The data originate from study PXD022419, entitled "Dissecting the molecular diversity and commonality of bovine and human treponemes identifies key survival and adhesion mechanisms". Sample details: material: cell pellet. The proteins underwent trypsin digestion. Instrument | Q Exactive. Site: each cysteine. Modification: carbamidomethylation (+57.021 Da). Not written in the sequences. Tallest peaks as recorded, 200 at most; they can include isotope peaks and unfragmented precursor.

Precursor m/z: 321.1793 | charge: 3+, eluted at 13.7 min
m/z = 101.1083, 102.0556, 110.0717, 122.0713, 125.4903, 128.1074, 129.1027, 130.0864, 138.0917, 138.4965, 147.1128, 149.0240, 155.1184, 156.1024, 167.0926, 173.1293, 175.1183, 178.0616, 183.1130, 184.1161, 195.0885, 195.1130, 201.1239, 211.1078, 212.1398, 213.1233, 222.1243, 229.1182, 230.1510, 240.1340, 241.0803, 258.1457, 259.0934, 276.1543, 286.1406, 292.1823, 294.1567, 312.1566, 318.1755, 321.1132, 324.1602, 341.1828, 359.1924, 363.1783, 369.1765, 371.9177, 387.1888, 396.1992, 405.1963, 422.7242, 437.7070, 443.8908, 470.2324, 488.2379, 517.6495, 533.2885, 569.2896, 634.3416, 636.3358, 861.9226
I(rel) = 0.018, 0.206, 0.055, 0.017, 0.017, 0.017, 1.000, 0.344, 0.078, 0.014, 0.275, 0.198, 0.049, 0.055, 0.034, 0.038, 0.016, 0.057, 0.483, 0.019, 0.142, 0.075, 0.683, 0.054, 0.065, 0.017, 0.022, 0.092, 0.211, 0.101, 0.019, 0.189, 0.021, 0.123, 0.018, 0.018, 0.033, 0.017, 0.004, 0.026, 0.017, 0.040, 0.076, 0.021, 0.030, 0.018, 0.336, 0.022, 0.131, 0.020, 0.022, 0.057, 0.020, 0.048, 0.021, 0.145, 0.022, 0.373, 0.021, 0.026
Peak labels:
imm(K) 101.1083
imm(E) 102.0556
y(1)-H2O+ 129.1027
y(1)-NH3+ 130.0864
y(1)+ 147.1128
a(2)+ 201.1239
b(2)-H2O+ 211.1078
internal TK-H2O 212.1398
b(2)+ 229.1182
internal TK 230.1510
internal EE-H2O 241.0803
y(2)-H2O+ 258.1457
internal EE 259.0934
y(2)+ 276.1543
internal TKE-H2O 341.1828
internal TKE 359.1924
y(3)-H2O+ 387.1888
y(3)+ 405.1963
y(7)-H2O++ 422.7242
internal TKEE 488.2379
y(4)+ 533.2885
y(5)+ 634.3416
Top hit: VEVTKEEK - 99%
PTMs: none
Molecular formula: C41H72N10O16
Theoretical neutral mass: 960.5128 Da
Share of listed intensity explained: 70%
Bond coverage: 6 of 7
Observed mass: 960.516 Da
Order taken from the database: V1-E2